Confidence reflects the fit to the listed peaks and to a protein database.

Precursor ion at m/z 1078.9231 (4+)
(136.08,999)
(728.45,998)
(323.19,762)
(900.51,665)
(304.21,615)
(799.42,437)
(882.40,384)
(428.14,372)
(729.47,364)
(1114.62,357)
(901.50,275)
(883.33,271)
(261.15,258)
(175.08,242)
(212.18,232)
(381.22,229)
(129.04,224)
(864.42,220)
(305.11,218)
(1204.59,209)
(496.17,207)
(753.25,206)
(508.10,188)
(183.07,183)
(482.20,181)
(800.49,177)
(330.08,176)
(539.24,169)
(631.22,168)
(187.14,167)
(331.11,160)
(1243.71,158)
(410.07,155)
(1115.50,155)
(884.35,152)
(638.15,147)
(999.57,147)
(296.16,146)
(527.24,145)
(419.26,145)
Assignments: none
Top candidate: none found
Precursor neutral mass: 4311.663 Da

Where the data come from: The biological source of the sample is Mus musculus. Recorded on Orbitrap Fusion Lumos. Fragment tolerance: 0.5 m/z.